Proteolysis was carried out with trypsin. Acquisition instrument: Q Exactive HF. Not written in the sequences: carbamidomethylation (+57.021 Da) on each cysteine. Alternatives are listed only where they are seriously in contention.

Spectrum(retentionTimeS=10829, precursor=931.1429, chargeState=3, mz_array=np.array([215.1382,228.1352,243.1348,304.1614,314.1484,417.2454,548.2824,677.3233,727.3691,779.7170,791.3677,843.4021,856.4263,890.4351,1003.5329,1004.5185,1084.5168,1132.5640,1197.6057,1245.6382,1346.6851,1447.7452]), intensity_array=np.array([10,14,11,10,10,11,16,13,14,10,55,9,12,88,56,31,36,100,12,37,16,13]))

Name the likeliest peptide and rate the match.
INQASNVEIDLFTTLEIVNEMLER (confidence 99%)

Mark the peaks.
- 1132.5640: y9
- 890.4351: y7
- 1003.5329: y8
- 791.3677: y6
- 1245.6382: y10
- 1084.5168: b10
- 1346.6851: y11
- 548.2824: y4
- 228.1352: b2
- 727.3691: b7
- 677.3233: y5
- 1447.7452: y12
- 1197.6057: b11
- 856.4263: b8
- 243.1348: internal EI
- 417.2454: y3
- 304.1614: y2
- 215.1382: internal TL

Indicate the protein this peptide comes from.
DNA polymerase III PolC-type (polC, Q8DWE0), residues 1349 to 1372.

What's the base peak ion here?
The identity of the m/z 1132.5640 peak is y9: the last 9 residues (EIVNEMLER), charge 1+.

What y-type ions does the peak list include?
y2, y3, y4, y5, y6, y7, y8, y9, y10, y11 and y12.

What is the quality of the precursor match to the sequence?
A theoretical m/z of 931.1443 puts the error at -1.5 ppm.